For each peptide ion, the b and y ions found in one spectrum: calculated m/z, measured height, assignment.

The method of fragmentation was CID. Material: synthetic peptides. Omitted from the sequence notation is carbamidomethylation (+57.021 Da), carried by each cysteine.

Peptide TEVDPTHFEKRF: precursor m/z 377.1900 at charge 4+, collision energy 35
```
- (150.7656, 0.1%) y3+++
- (166.0863, 9.6%) y1+
- (193.7798, 0.2%) y4+++
- (225.6448, 0.8%) y3++
- (231.0975, 16.7%) b2+
- (242.8026, 0.5%) y5+++
- (288.4889, 1.1%) y6+++
- (290.1661, 0.9%) y4++
- (322.1715, 1.5%) y7+++
- (322.1874, 1.5%) y2+
- (330.1660, 2.4%) b3+
- (354.5224, 100.0%) y8+++
- (363.7003, 4.3%) y5++
- (390.6798, 0.3%) b7++
- (392.8647, 3.2%) y9+++
- (425.8875, 41.9%) y10+++
- (432.2298, 9.8%) y6++
- (445.1929, 15.0%) b4+
- (450.2823, 2.0%) y3+
- (464.2140, 1.6%) b8++
- (468.9017, 2.5%) y11+++
- (482.7536, 7.7%) y7++
- (531.2800, 28.6%) y8++
- (542.2457, 0.5%) b5+
- (579.3250, 1.1%) y4+
- (588.7935, 9.8%) y9++
- (638.3276, 0.2%) y10++
- (643.2933, 0.4%) b6+
- (670.8333, 0.1%) b11++
- (726.3933, 0.2%) y5+
- (863.4523, 0.1%) y6+
```

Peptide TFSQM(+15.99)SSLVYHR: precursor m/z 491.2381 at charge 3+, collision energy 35
```
- (175.1190, 0.4%) y1+
- (238.1242, 0.7%) y3++
- (249.1234, 7.9%) b2+
- (287.6584, 1.7%) y4++
- (312.1779, 1.4%) y2+
- (336.1554, 0.5%) b3+
- (344.2005, 0.9%) y5++
- (387.7165, 1.5%) y6++
- (431.2325, 1.1%) y7++
- (464.2140, 3.3%) b4+
- (475.2412, 7.3%) y3+
- (504.7502, 2.0%) y8++
- (568.7795, 2.9%) y9++
- (574.3096, 3.6%) y4+
- (612.2955, 100.0%) y10++
- (649.2977, 0.5%) b11++
- (685.8297, 3.1%) y11++
- (687.3937, 1.0%) y5+
- (698.2814, 0.1%) b6+
- (774.4257, 0.3%) y6+
- (785.3134, 0.7%) b7+
- (861.4577, 0.2%) y7+
- (898.3975, 0.7%) b8+
- (997.4659, 0.2%) b9+
- (1008.4931, 0.3%) y8+
```

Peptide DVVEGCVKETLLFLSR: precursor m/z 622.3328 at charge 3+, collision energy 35
```
- (175.1190, 0.3%) y1+
- (188.1212, 0.4%) y3++
- (215.1026, 8.2%) b2+
- (262.1510, 15.3%) y2+
- (314.1711, 4.3%) b3+
- (318.1974, 3.2%) y5++
- (374.7394, 2.5%) y6++
- (375.2350, 21.4%) y3+
- (425.2633, 3.2%) y7++
- (443.2137, 4.0%) b4+
- (444.2182, 6.0%) b8++
- (489.7846, 1.9%) y8++
- (500.2351, 21.0%) b5+
- (508.7395, 4.9%) b9++
- (522.3035, 78.9%) y4+
- (559.2634, 24.5%) b10++
- (603.3663, 6.3%) y10++
- (615.8054, 4.3%) b11++
- (635.3875, 70.0%) y5+
- (660.2657, 2.0%) b6+
- (672.3474, 90.5%) b12++
- (683.3816, 1.9%) y11++
- (711.8923, 11.0%) y12++
- (745.8816, 39.3%) b13++
- (748.4716, 9.1%) y6+
- (759.3342, 7.8%) b7+
- (776.4136, 34.6%) y13++
- (802.4236, 37.6%) b14++
- (825.9478, 100.0%) y14++
- (845.9396, 20.5%) b15++
- (849.5193, 4.4%) y7+
- (875.4820, 1.4%) y15++
- (887.4291, 2.6%) b8+
- (978.5618, 5.1%) y8+
- (1016.4717, 4.7%) b9+
- (1106.6569, 0.7%) y9+
- (1117.5194, 4.8%) b10+
- (1230.6035, 4.3%) b11+
- (1343.6875, 0.7%) b12+
- (1490.7560, 0.1%) b13+
```

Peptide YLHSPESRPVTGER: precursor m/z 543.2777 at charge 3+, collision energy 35
```
- (175.1190, 0.7%) y1+
- (181.0951, 0.1%) y3++
- (251.1264, 0.5%) b4++
- (277.1547, 1.5%) b2+
- (281.1532, 0.1%) y5++
- (304.1616, 0.1%) y2+
- (329.6796, 0.2%) y6++
- (361.1830, 0.1%) y3+
- (364.1741, 0.1%) b6++
- (407.6901, 0.3%) b7++
- (407.7301, 0.3%) y7++
- (414.2136, 8.1%) b3+
- (451.2462, 100.0%) y8++
- (462.2307, 0.4%) y4+
- (485.7407, 2.1%) b8++
- (501.2456, 4.6%) b4+
- (515.7675, 0.7%) y9++
- (534.2671, 2.3%) b9++
- (561.2991, 0.2%) y5+
- (564.2938, 20.1%) y10++
- (583.8013, 0.2%) b10++
- (607.8098, 28.4%) y11++
- (634.3251, 0.1%) b11++
- (658.3519, 2.8%) y6+
- (662.8359, 0.2%) b12++
- (727.3409, 7.8%) b6+
- (727.3572, 7.8%) b13++
- (732.8813, 0.6%) y13++
- (814.3730, 0.1%) b7+
- (814.4530, 0.1%) y7+
- (901.4850, 0.2%) y8+
- (970.4741, 0.1%) b8+
- (1030.5276, 0.1%) y9+
- (1067.5269, 0.1%) b9+
- (1127.5803, 0.1%) y10+
```

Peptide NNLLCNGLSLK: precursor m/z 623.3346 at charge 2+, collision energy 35
```
- (229.0931, 19.1%) b2+
- (259.1708, 0.7%) y5++
- (260.1969, 4.9%) y2+
- (316.1923, 0.3%) y6++
- (342.1772, 42.0%) b3+
- (347.2289, 22.1%) y3+
- (396.2076, 1.6%) y7++
- (455.2613, 14.5%) b4+
- (460.3130, 4.4%) y4+
- (509.2917, 5.9%) y9++
- (517.3344, 20.9%) y5+
- (566.3132, 9.6%) y10++
- (615.2919, 100.0%) b5+
- (631.3774, 11.0%) y6+
- (729.3348, 5.3%) b6+
- (786.3563, 1.3%) b7+
- (791.4080, 62.9%) y7+
- (899.4404, 8.0%) b8+
- (904.4921, 68.1%) y8+
- (986.4724, 1.8%) b9+
- (1017.5761, 22.9%) y9+
- (1099.5564, 4.8%) b10+
- (1131.6190, 0.3%) y10+
```